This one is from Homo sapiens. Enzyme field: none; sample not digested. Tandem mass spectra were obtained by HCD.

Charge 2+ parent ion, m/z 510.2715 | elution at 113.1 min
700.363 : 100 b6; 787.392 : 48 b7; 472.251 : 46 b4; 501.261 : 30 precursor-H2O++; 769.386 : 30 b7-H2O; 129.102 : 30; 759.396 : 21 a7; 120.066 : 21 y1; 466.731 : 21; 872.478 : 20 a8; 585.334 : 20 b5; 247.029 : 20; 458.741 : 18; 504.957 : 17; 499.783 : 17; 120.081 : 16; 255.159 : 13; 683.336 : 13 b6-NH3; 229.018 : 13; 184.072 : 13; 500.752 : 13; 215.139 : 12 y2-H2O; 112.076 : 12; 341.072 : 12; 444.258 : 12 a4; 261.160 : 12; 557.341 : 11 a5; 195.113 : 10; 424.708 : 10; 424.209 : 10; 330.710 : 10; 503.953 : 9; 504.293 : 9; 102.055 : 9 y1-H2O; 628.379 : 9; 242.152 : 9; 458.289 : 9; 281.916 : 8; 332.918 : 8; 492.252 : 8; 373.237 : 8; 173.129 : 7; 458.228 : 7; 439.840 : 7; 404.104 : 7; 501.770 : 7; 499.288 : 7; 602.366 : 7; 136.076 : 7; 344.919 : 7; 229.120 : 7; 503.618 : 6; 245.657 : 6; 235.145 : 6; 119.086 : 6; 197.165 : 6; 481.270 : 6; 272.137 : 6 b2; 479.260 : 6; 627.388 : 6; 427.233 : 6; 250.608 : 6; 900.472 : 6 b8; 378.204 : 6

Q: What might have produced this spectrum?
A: RDSLIDSLT [high]

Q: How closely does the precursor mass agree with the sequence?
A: m/z calculated: 510.2720. Resulting error: -1.0 ppm.

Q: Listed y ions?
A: y1.

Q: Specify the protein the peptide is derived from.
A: Eukaryotic translation initiation factor 6 (EIF6, P56537), residues 237 to 245.

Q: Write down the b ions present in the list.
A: b2, b4, b5, b6, b7 and b8.